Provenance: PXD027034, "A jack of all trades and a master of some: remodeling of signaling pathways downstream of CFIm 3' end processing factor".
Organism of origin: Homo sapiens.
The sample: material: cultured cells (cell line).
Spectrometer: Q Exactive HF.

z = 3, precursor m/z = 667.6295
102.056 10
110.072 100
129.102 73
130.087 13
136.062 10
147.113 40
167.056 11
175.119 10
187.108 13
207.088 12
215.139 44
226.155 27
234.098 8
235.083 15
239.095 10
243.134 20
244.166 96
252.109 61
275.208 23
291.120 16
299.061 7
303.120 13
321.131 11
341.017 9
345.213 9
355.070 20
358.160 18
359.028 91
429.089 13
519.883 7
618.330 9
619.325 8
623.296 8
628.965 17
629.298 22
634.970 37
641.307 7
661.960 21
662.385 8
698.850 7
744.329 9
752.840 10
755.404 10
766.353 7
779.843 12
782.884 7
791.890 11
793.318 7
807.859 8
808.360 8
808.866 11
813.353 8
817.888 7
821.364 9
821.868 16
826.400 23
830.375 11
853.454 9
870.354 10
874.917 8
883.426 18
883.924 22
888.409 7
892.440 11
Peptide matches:
1. HNS[+79.9663]WSSSSRHPNQATPK, probability 80%
2. HNSWS[+79.9663]SSSRHPNQATPK, probability 5%
Localization is not certain.
Protein: Enhancer of mRNA-decapping protein 3 (EDC3, Q96F86)
Protein positions: 159-175
Species: Homo sapiens
Assignments (top candidate):
110.072 → imm(H)
244.166 → y2
129.102 → y1-H2O
252.109 → b2
147.113 → y1
634.970 → p-H3PO4^3
226.155 → y2-H2O
826.400 → y15-H3PO4^2
883.924 → y16-H3PO4^2 13C
661.960 → p-NH3^3
883.426 → y16-H3PO4^2
235.083 → b2-NH3
130.087 → y1-NH3
779.843 → b14-H3PO4^2
321.131 → b3-H3PO4
791.890 → y14^2
830.375 → b15-H3PO4^2
870.354 → b15-H2O^2
755.404 → y7
744.329 → b13-H3PO4^2
345.213 → y3
234.098 → b2-H2O
793.318 → b13^2
782.884 → y14-H2O^2
698.850 → y13^2